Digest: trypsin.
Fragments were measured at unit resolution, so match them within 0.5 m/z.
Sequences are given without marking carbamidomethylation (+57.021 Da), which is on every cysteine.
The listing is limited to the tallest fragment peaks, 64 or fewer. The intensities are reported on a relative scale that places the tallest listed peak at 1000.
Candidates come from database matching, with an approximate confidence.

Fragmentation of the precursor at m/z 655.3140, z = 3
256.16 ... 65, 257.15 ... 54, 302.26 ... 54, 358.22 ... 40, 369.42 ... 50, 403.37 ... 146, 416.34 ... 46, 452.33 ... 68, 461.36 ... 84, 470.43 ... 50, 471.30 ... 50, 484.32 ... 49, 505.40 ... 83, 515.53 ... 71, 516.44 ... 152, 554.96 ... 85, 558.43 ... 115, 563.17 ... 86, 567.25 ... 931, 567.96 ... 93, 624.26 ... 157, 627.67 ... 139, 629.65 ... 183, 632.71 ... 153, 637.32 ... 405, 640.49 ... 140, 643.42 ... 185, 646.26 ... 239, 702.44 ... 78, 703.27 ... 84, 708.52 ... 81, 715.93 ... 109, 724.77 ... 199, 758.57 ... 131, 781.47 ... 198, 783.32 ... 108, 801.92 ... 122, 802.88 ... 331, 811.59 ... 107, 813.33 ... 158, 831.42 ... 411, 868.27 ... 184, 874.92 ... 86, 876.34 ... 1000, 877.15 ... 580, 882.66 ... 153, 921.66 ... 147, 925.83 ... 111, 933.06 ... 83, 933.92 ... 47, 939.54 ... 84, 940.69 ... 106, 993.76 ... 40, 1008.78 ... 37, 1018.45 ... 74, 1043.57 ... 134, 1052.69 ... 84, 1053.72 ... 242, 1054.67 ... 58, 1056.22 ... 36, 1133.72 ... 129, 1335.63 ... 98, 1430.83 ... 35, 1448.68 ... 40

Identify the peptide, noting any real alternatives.
#1 LTEDQDEPDYELITFK[Label:13C(6)15N(2)] 99%

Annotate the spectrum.
ion	m/z
y2	302.26
y3	403.37
b7++	416.34
y7++	461.36
y4	516.44
y9-H2O++	558.43
y9++	567.25
y5	629.65
b6	702.44
b12-H2O++	715.93
y6	758.57
b13++	781.47
b7	831.42
y7	921.66
b9	1043.57
y9	1133.72
b11	1335.63
b12	1448.68

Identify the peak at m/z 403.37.
m/z 403.37 represents y3, namely the last 3 residues (TFK), charge 1+.

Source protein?
Putative dipeptidase SAV1751 (SAV1751, Q7A2R1), residues 195 to 210.

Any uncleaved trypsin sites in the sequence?
No.